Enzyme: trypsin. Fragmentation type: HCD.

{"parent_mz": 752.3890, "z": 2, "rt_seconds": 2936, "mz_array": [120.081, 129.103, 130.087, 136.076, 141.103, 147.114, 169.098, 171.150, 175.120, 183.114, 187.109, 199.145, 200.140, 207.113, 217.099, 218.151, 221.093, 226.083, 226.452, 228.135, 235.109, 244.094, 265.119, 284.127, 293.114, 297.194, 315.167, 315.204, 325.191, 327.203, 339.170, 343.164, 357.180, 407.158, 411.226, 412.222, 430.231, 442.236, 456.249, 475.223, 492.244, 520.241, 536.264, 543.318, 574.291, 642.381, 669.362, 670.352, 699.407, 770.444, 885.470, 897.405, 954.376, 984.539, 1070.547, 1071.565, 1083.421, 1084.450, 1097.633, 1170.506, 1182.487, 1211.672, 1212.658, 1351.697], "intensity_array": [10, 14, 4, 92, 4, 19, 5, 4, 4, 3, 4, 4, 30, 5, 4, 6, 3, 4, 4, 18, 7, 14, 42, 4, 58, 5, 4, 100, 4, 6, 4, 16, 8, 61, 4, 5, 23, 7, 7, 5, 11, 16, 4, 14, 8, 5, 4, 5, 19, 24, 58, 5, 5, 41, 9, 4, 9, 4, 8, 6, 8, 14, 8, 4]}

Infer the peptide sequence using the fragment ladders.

The precursor at m/z 752.3890 with charge 2+ has a neutral mass of 1502.763 Da.

Starting from water plus a proton (19.018), the y series reads from the C-terminus:
y1 147.114: +128.096 = K
y2 218.151: +71.037 = A
y3 315.204: +97.053 = P
y4 430.231: +115.027 = D
y5 543.318: +113.087 = L/I
y6 642.381: +99.063 = V
y7 699.407: +57.026 = G
y8 770.444: +71.037 = A
y9 885.470: +115.026 = D
y10 984.539: +99.069 = V
y11 1097.633: +113.094 = L/I
y12 1211.672: +114.039 = N
From the final y ion to the whole peptide (MH+): 292.10 = tentatively E + Y, order unknown

b ions: N-terminus first, starting mass one proton (1.007):
b2 293.114: +292.107 = tentatively E + Y, order unknown
b3 407.158: +114.044 = N
b4 520.241: +113.083 = L/I

So far the sequence reads [292.107 Da]NLVDAGVLDPAK, with masses in place of the unread parts. Any L could be I.

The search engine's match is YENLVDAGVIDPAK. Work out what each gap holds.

YE weighs 292.106, for the gap of 292.107.
The peptide's calculated mass is 1502.762 Da.

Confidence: 0.99
Assignments: 147.114 -> y1 | 218.151 -> y2 | 315.204 -> y3 | 430.231 -> y4 | 543.318 -> y5 | 642.381 -> y6 | 699.407 -> y7 | 770.444 -> y8 | 885.470 -> y9 | 984.539 -> y10 | 1097.633 -> y11 | 1211.672 -> y12 | 293.114 -> b2 | 407.158 -> b3 | 520.241 -> b4 | 129.103 -> y1-H2O | 130.087 -> y1-NH3 | 200.140 -> y2-H2O | 297.194 -> y3-H2O | 412.222 -> y4-H2O | 265.119 -> a2 | 492.244 -> a4 | 141.103 -> int(PA-CO) | 169.098 -> int(PA) | 226.083 -> int(EN-H2O) | 228.135 -> int(NL) | 244.094 -> int(EN) | 284.127 -> int(DPA) | 327.203 -> int(NLV) | 339.170 -> int(ENL-H2O) | 343.164 -> int(VDAG) | 357.180 -> int(ENL) | 456.249 -> int(ENLV) | 136.076 -> Y immonium